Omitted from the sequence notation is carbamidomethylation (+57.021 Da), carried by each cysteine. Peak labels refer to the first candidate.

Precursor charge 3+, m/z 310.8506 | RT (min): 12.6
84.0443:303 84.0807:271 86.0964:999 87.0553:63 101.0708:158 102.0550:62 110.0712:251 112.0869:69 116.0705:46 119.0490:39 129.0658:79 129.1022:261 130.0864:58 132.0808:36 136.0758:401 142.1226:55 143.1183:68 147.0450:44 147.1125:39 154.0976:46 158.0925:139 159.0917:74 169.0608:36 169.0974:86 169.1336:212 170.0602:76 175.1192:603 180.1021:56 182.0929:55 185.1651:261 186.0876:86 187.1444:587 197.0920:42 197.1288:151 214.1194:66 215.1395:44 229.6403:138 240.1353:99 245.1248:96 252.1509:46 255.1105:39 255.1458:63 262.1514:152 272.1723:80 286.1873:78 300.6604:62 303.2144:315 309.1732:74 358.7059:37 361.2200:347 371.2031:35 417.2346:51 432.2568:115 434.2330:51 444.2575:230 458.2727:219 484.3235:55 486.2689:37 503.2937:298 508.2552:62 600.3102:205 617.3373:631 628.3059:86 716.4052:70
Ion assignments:
  84.0443 imm E-H2O
  84.0807 imm K-NH3
  86.0964 imm L/I
  87.0553 imm N
  102.0550 imm E
  112.0869 imm R-NH3
  158.0925 y1-NH3
  175.1192 y1
  186.0876 NA internal
  187.1444 a2
  197.1288 b2-H2O
  214.1194 VN internal
  215.1395 b2
  252.1509 y4^2
  286.1873 y2-NH3
  300.6604 y5-NH3^2
  303.2144 y2
  309.1732 y5^2
  358.7059 y6^2
  432.2568 y3
  486.2689 y4-NH3
  503.2937 y4
  600.3102 y5-NH3
  617.3373 y5
  716.4052 y6
Suggested sequence: TLVNAEKR, probability 99%
Modified residues: none
Chemical formula: C39H71N13O13
Calculated mass: 929.5294 Da
Mass error: +0.6 ppm
Explained intensity: 56%
Bond coverage: 6 of 7
From protein: Ribosomal protein RPS15A (RPS15A, A0A125YJX2)
Protein positions: 114-121
Species: Toxoplasma gondii

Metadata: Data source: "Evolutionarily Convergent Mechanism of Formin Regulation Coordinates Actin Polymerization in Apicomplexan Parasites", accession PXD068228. This sample is of Toxoplasma gondii ME49 origin. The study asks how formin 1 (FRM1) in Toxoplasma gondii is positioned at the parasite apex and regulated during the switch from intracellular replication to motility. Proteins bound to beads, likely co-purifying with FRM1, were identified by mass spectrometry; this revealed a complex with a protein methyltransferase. Recorded for this sample: strain: ME49; extract: in-gel tryptic digest. Protein cleavage by trypsin. Source instrument: Orbitrap Eclipse.